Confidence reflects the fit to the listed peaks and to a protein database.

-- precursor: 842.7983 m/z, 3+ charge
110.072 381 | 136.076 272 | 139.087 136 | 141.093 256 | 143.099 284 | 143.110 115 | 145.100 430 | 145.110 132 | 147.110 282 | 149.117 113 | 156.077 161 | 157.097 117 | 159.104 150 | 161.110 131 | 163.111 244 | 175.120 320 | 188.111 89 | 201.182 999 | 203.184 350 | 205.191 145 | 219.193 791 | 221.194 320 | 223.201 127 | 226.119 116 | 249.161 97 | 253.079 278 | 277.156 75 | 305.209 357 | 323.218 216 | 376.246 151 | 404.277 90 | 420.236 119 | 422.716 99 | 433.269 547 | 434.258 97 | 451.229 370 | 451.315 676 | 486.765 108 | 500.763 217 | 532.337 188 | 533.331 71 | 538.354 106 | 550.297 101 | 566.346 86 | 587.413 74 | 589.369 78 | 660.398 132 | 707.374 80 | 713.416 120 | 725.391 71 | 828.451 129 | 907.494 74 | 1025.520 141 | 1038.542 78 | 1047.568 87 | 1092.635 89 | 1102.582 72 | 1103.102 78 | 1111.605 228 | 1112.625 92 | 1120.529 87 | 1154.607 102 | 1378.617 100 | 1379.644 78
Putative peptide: [iTRAQ8plex]-QVGAYSDQLK[iTRAQ8plex]DFDK[iTRAQ8plex] (almost certain)
Mods: an iTRAQ 8-plex tag on the N-terminus, an iTRAQ 8-plex tag on K10 and an iTRAQ 8-plex tag on K14
Molecular formula: C92[13C]21H180N27[15N]3O34
Error: -6.5 ppm
Protein match: Laminin subunit alpha (C7M84_002668, A0A423TQC0)
Protein's organism: Penaeus vannamei
Order not fixed by the main ion series: Y5-D7, Q8-K10
Assignments:
  451.315 y_1 +K[iTRAQ8plex]
  566.346 y_2 +D
  713.416 y_3 +F
  828.451 y_4 +D
  1047.568 y_13^2
  433.269 b_1 +[iTRAQ8plex]-Q
  532.337 b_2 +V
  589.369 b_3 +G
  660.398 b_4 +A
  1025.520 b_7 +YSD
  907.494 b_11^2
  1038.542 b_13^2 +FD
  136.076 imm(Y)

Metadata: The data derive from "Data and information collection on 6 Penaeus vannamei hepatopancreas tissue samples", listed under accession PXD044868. Sample organism: Penaeus vannamei. Recorded for this sample: material: hepatopancreas; treatment: white spot syndrome virus infection; time: 12 h post infection. enzyme=trypsin. Tandem mass spectra were obtained on Q Exactive HF.